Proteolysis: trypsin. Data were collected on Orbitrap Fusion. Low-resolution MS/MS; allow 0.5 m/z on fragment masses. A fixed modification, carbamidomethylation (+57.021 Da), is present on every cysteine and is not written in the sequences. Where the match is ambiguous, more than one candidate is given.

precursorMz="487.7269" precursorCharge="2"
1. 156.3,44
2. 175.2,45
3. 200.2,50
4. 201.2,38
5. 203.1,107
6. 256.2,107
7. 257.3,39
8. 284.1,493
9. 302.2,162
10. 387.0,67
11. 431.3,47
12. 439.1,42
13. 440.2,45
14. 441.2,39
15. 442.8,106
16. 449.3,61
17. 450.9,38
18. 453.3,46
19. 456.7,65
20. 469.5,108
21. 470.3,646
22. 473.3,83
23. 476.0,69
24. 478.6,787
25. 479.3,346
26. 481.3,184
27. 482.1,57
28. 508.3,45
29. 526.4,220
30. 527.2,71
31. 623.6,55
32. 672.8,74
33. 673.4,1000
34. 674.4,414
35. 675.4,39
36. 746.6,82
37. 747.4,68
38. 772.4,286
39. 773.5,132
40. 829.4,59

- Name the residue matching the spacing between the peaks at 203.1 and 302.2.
  The residue matching the gap of 99.1 is valine (V), residue mass 99.1.

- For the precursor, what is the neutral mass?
  Neutral mass: 973.439 Da; formula: (m/z − 1.00728) × 2.

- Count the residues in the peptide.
  Number of residues: 8.

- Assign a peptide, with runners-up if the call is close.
  DSVFSYEK
Confidence: almost certain, 99%

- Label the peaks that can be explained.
  673.4 [y(5)+] | 478.6 [p-H2O++] | 284.1 [b(3)-H2O+] | 674.4 [y(5)+ M+1] | 772.4 [y(6)+] | 526.4 [y(4)+] | 302.2 [b(3)+] | 773.5 [y(6)+ M+1] | 203.1 [b(2)+] | 527.2 [y(4)+ M+1] | 387.0 [y(6)++] | 449.3 [b(4)+] | 431.3 [b(4)-H2O+] | 175.2 [a(2)+] | 439.1 [y(3)+]

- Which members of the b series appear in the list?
  b2, b3 and b4.

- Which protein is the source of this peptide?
  Isoleucine--tRNA ligase (ileS, A0AAC9W1N0), residues 123 to 130.

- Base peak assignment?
  m/z 673.4 is y(5)+: the last 5 residues (FSYEK), charge 1+.